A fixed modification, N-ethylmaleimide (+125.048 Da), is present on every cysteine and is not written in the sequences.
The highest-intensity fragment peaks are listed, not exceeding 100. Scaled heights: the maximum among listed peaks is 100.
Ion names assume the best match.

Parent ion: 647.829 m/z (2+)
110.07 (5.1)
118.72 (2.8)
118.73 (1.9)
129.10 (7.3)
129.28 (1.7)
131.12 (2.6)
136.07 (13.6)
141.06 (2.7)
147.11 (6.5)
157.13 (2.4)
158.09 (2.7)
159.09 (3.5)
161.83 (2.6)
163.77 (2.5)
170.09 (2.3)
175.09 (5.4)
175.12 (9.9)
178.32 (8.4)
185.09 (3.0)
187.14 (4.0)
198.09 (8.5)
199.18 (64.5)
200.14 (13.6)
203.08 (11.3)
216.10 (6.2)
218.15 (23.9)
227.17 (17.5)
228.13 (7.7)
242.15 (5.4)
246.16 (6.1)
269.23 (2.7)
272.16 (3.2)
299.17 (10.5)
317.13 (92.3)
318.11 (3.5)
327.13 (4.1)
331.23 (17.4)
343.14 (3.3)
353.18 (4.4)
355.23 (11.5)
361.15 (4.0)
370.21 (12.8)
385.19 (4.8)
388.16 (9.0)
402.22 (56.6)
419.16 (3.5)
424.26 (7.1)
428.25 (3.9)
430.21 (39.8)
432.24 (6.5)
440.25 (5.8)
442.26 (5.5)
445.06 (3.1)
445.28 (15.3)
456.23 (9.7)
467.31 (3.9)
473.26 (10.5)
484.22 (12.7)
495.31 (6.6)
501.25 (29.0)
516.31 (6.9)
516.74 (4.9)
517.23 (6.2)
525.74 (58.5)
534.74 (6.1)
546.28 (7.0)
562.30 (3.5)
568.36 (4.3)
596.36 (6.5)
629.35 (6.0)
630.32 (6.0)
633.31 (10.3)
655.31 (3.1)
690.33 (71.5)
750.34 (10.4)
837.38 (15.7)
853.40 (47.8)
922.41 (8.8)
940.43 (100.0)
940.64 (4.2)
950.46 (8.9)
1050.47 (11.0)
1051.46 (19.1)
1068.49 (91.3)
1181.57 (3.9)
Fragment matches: 940.43 [y_8] | 1068.49 [y_9] | 690.33 [y_6] | 199.18 [a_2] | 525.74 [y_9-H2O^2+] | 853.40 [y_7] | 1051.46 [y_9-NH3] | 227.17 [b_2] | 136.07 [immonium Y] | 355.23 [b_3] | 1050.47 [y_9-H2O] | 633.31 [y_5] | 175.12 [y_1] | 388.16 [int. SNW] | 922.41 [y_8-H2O] | 198.09 [int. QS-H2O] | 424.26 [b_4-H2O] | 546.28 [y_4] | 432.24 [y_3] | 216.10 [int. QS] | 534.74 [y_9^2+] | 246.16 [y_2] | 442.26 [b_4] | 242.15 [int. IQ] | 1181.57 [y_10] | 159.09 [immonium W] | 158.09 [y_1-NH3]
What it could be: {"LIQSYGSNWAR": "confident"}
PTMs: none | Theoretical neutral mass: 1293.6466 Da | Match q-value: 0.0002 | Protein: Proteophosphoglycan ppg4 (FGENESH: predicted gene_13.142, A0A0K3CT94)

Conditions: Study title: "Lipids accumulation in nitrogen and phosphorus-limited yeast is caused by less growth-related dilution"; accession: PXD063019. The study covers Yarrowia lipolytica and Rhodotorula toruloides. The sample: strain: IFO0880; material: cells; method: label-free data-dependent acquisition, Orbitrap Fusion Lumos. The digesting enzyme was trypsin. Fragmentation used: HCD.